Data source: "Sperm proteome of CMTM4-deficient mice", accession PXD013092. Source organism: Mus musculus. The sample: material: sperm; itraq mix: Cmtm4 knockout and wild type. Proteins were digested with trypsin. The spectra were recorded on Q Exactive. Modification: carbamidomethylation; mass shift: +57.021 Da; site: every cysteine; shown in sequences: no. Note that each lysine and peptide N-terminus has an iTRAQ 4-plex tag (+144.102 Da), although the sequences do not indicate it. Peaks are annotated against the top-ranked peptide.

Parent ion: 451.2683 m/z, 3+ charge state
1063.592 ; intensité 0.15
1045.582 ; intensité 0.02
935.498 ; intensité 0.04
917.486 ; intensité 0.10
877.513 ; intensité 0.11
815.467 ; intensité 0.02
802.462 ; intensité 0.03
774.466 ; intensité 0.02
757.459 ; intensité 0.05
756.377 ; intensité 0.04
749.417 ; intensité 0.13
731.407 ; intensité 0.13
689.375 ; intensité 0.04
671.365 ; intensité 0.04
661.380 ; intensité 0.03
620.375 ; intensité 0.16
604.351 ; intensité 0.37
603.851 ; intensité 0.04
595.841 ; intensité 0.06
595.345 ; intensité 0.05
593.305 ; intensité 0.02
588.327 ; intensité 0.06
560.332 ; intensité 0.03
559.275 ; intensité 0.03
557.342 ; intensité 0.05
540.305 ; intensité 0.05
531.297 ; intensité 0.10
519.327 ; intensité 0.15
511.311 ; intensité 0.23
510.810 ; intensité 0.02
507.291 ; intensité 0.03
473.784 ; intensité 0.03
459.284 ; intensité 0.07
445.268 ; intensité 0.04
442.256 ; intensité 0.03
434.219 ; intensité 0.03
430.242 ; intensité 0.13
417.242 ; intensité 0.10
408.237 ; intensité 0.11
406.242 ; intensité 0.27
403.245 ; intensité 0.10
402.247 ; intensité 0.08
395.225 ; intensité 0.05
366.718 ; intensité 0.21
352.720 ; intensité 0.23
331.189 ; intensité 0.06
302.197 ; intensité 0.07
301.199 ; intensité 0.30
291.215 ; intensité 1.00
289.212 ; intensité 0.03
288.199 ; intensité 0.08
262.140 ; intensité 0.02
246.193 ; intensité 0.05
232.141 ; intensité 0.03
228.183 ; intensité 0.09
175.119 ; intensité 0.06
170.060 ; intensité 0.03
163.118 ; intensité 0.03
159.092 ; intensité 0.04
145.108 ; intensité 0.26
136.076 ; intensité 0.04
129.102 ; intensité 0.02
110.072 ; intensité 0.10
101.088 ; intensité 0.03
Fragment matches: y1 +K 291.22, y2 +D 406.24, y3 +L 519.33, y4 +T 620.38, y5 +E 749.42, y6++ +K 511.31, b1 +W 331.19, b2++ +K 302.20, b3++ +E 366.72, b4++ +T 417.24, b5++ +L 473.78, b6++ +D 531.30, y5-H2O 731.41, b4-H2O 815.47, b4-H2O++ 408.24, precursor-H2O+++ 445.27, internal-KE 402.25, immonium W 159.09, intact tag 145.11
Possible sequences:
  WKETLDK | firm
Mods: only the fixed ones; Calculated mass: 1350.7873 Da; Error: -3.1 ppm; Cleavages seen: 6 of 6; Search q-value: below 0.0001; Protein: Tektin-2 (Tekt2, Q922G7); Position in protein: 74-80; Taxon: Mus musculus; Neutral mass: 1350.783 Da